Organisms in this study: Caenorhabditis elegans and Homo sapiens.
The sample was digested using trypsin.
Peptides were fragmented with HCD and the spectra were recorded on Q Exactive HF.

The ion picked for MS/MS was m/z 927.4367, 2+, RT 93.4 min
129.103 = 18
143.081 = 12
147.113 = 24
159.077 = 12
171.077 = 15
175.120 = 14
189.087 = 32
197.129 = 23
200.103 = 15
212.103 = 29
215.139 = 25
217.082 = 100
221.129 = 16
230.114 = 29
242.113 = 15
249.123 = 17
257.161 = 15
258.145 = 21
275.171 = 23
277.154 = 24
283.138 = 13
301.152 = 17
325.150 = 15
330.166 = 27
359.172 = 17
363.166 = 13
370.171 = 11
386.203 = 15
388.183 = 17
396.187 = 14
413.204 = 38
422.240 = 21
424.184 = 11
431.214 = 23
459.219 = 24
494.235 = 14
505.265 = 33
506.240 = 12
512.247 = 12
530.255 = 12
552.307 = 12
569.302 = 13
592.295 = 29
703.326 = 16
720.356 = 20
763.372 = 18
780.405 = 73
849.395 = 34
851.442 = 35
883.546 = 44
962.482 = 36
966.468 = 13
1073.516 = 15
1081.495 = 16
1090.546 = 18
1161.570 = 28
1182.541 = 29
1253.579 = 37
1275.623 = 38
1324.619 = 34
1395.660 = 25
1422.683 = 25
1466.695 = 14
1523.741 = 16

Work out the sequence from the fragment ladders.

With a charge of 2+, the precursor at m/z 927.4367 amounts to 1852.859 Da as a neutral molecule.

y-ion ladder, read starting at the C-terminus, from H2O plus a proton (19.018):
y1 147.113: +128.095 = K
y2 275.171: +128.058 = Q
y3 422.240: +147.069 = F
y ion 780.405: +358.165 = an unresolved gap
y ion 851.442: +71.037 = A
y ion 966.468: +115.026 = D
y ion 1081.495: +115.027 = D
y ion 1182.541: +101.046 = T
y ion 1253.579: +71.038 = A
y ion 1324.619: +71.040 = A
y ion 1395.660: +71.041 = A
y ion 1466.695: +71.035 = A
What remains between the final y ion and the whole peptide (MH+)? 387.17 = an unresolved gap

Series: b; read from: N-terminus; start: a proton (1.007):
b2 159.077: +158.070 = a mass that would fit A + S, or G + T
b4 388.183: +229.106 = a mass that would fit Q + T
b5 459.219: +71.036 = A
b6 530.255: +71.036 = A

The steps fix (158.070 Da)(229.106 Da)AAAATDDA(358.165 Da)FQK, where a mass stands for residues that they leave open.

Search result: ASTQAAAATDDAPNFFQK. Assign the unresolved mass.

158.070 = AS (calculated 158.069)
229.106 = TQ (calculated 229.106)
358.165 = PNF (calculated 358.164)
Calculated mass 1852.859 Da; observed 1852.859 Da.

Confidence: 0.99
Assigned peaks: 147.113 = y1 | 275.171 = y2 | 422.240 = y3 | 780.405 = y6 | 851.442 = y7 | 966.468 = y8 | 1081.495 = y9 | 1182.541 = y10 | 1253.579 = y11 | 1324.619 = y12 | 1395.660 = y13 | 1466.695 = y14 | 159.077 = b2 | 388.183 = b4 | 459.219 = b5 | 530.255 = b6 | 129.103 = y1-H2O | 257.161 = y2-H2O | 258.145 = y2-NH3 | 763.372 = y6-NH3 | 242.113 = b3-H2O | 370.171 = b4-H2O | 512.247 = b6-H2O | 283.138 = APN internal | 301.152 = TQA internal | 359.172 = PNF internal | 506.240 = PNFF internal